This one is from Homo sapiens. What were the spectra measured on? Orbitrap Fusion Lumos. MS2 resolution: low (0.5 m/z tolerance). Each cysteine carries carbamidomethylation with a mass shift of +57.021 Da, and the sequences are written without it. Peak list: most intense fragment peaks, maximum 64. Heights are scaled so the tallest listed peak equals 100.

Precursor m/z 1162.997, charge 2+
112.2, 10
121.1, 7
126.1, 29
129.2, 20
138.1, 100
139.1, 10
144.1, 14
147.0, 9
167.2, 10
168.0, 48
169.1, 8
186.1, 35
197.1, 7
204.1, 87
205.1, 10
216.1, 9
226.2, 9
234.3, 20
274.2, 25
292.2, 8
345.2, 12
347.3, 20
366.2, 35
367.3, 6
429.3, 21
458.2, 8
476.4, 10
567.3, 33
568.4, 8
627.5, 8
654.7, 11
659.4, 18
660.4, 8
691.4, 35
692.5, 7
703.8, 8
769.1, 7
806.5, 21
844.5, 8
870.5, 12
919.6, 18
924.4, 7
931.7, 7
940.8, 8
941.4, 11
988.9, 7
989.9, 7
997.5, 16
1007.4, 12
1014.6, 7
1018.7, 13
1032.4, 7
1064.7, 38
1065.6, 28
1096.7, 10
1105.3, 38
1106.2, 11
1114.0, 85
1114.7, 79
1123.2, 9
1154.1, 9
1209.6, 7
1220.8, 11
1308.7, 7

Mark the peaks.
234.3 [y2], 347.3 [y3], 476.4 [y4], 691.4 [y6], 806.5 [y7], 919.6 [y8], 1018.7 [y9], 567.3 [y10(2+)], 1220.8 [y11], 429.3 [b4], 1105.3 [b9], 703.8 [b12(2+)], 129.2 [y1-H2O], 216.1 [y2-H2O], 1014.6 [y18-H3PO4(2+)], 627.5 [b6-H3PO4], 870.5 [b8-H3PO4], 1007.4 [b9-H3PO4], 1209.6 [b11-H3PO4], 1308.7 [b12-H3PO4], 769.1 [b14-H3PO4(2+)], 997.5 [b18-H3PO4(2+) or y17-H2O(2+)], 1114.0 [p-H3PO4(2+)], 1154.1 [p-H2O(2+)], 692.5 [y6 isotope], 1106.2 [b9 isotope]

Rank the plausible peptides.
KANDES(ph)NEHSDVIDSQELSK (0.85) / KANDESNEHS(ph)DVIDSQELSK (0.15)
The fragments leave the site open.

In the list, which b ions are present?
b4, b9 and b12.

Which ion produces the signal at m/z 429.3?
That peak, m/z 429.3, is b4: the first 4 residues (KAND), charge 1+.

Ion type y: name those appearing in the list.
y2, y3, y4, y6, y7, y8, y9, y10 and y11.